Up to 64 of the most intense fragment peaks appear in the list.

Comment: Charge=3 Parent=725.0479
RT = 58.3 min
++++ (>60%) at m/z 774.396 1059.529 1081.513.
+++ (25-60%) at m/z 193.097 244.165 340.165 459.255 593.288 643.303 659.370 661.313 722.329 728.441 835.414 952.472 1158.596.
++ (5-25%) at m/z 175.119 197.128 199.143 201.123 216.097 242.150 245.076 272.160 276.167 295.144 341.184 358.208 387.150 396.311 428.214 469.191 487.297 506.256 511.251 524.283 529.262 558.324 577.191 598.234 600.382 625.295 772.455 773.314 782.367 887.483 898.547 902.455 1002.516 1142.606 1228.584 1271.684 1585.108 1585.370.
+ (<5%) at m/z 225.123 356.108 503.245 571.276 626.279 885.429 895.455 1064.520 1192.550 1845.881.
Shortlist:
- [Carbamidomethyl]-LTSSTNIQIVGDDLTVTNPK, probability 0.70
Identified fragments:
mz,ion
201.123,internal TV
216.097,internal TN
242.150,internal IQ
244.165,y2
272.160,b2
341.184,b3-H2O
358.208,y3
387.150,internal VGDD
428.214,b4-H2O
459.255,y4
529.262,b5-H2O
558.324,y5
643.303,b6-H2O
659.370,y6
661.313,b6
772.455,y7
774.396,b7
885.429,b8-NH3
887.483,y8
902.455,b8
1002.516,y9
1059.529,y10
1158.596,y11
1271.684,y12

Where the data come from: Sample organism: Schistosoma mansoni. Recorded for this sample: material: esophageal fragment of adult worm; time: adult, 45 days after mouse infection. Protease: trypsin. Instrument | Q Exactive HF.